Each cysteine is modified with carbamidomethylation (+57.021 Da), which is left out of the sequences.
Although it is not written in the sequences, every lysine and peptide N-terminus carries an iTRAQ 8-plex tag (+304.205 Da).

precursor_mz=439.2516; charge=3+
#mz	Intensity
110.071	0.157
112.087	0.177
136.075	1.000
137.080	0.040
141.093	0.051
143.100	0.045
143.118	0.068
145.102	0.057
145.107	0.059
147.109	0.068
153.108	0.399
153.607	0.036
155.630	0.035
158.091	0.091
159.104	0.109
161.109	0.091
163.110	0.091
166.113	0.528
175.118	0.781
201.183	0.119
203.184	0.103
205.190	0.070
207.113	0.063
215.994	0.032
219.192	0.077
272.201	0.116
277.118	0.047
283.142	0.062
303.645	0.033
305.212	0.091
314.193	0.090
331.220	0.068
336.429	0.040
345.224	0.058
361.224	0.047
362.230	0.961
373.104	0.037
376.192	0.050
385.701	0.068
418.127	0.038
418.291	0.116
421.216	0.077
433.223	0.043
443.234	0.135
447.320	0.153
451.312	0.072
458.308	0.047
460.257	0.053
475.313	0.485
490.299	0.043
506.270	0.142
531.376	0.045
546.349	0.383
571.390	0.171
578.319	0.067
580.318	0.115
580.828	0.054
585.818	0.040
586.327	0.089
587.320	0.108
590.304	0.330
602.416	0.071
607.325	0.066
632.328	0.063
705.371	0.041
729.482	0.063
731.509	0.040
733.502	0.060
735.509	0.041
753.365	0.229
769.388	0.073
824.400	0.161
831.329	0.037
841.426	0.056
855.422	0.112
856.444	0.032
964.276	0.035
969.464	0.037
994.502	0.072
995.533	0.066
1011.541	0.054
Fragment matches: 136.075 imm Y; 362.230 b1; 175.118 y1; 166.113 y2 2+; 475.313 b2; 546.349 b3; 590.304 y4-NH3; 753.365 y5-NH3; 112.087 imm R-NH3; 824.400 y6-NH3; 447.320 a2; 443.234 y3-NH3; 158.091 y1-NH3; 305.212 tag ion; 314.193 y2-NH3; 421.216 y6 2+; 331.220 y2; 385.701 y5 2+; 607.325 y4; 841.426 y6; 460.257 y3; 277.118 int FE; 137.080 imm Y isotope
Best hit: GIAYFERR
Confidence in the match: 99%
Modifications: only the fixed ones
Chemical formula: C53[13C]7H94N17[15N]O15
Monoisotopic mass: 1314.7351 Da
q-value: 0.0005
From protein: ATP synthase gamma chain, chloroplastic (ATPC, Q41075)
Location: 179-186
Precursor neutral mass: 1314.733 Da
Order not fixed by the main ion series: none

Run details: The sample was prepared from Phaeodactylum tricornutum. The sample: material: cells. Proteolysis: trypsin. Measured on LTQ Orbitrap Velos.